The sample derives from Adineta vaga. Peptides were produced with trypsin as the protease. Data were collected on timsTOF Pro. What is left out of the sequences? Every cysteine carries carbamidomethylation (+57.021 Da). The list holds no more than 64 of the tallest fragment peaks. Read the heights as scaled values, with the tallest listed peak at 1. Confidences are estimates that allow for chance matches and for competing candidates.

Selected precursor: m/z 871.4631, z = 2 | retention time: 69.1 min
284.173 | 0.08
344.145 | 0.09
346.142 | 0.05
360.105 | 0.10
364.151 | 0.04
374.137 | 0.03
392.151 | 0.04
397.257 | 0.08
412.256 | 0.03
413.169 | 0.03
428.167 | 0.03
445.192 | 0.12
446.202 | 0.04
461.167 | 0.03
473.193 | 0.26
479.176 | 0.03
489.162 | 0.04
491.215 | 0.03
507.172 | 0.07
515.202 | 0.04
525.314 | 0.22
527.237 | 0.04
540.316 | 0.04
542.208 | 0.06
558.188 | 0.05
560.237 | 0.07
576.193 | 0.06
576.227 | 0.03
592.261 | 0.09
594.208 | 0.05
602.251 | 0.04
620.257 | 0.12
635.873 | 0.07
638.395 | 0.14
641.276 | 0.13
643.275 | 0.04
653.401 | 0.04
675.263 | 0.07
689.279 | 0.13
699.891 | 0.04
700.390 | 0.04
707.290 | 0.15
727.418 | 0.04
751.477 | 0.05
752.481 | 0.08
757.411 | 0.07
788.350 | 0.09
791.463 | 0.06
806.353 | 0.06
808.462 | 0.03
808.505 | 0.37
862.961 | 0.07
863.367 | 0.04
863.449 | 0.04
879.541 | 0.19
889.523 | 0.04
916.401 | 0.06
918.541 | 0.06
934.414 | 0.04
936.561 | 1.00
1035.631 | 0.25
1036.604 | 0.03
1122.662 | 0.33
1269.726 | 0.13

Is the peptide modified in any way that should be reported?
No reportable modification.

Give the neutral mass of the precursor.
Mass (neutral) 1740.912 Da, computed as (m/z − 1.00728) × 2.

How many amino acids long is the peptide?
Peptide length = 16 residues.

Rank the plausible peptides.
IDDEFSVGAGLLQIHK (99%)

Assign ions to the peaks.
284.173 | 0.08 y2
344.145 | 0.09 b3
346.142 | 0.05 int EFS-H2O
360.105 | 0.10 int DDE
364.151 | 0.04 int EFS
374.137 | 0.03 ?
392.151 | 0.04 ?
397.257 | 0.08 y3
412.256 | 0.03 int GLLQ
413.169 | 0.03 ?
428.167 | 0.03 ?
445.192 | 0.12 a4
446.202 | 0.04 ?
461.167 | 0.03 ?
473.193 | 0.26 b4
479.176 | 0.03 int DEFS
489.162 | 0.04 ?
491.215 | 0.03 ?
507.172 | 0.07 int DDEF
515.202 | 0.04 ?
525.314 | 0.22 y4
527.237 | 0.04 ?
540.316 | 0.04 ?
542.208 | 0.06 ?
558.188 | 0.05 ?
560.237 | 0.07 ?
576.193 | 0.06 ?
576.227 | 0.03 ?
592.261 | 0.09 a5
594.208 | 0.05 ?
602.251 | 0.04 b5-H2O
620.257 | 0.12 b5
635.873 | 0.07 ?
638.395 | 0.14 y5
641.276 | 0.13 ?
643.275 | 0.04 ?
653.401 | 0.04 ?
675.263 | 0.07 ?
689.279 | 0.13 b6-H2O
699.891 | 0.04 y13++
700.390 | 0.04 y13++ isotope
707.290 | 0.15 b6
727.418 | 0.04 ?
751.477 | 0.05 y6
752.481 | 0.08 ?
757.411 | 0.07 y14++
788.350 | 0.09 b7-H2O
791.463 | 0.06 ?
806.353 | 0.06 b7
808.462 | 0.03 ?
808.505 | 0.37 y7
862.961 | 0.07 ?
863.367 | 0.04 b8
863.449 | 0.04 ?
879.541 | 0.19 y8
889.523 | 0.04 ?
916.401 | 0.06 b9-H2O
918.541 | 0.06 ?
934.414 | 0.04 b9
936.561 | 1.00 y9
1035.631 | 0.25 y10
1036.604 | 0.03 ?
1122.662 | 0.33 y11
1269.726 | 0.13 y12

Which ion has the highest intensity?
The ion at m/z 936.561 is y9, corresponding to the last 9 residues (GAGLLQIHK), charge 1+.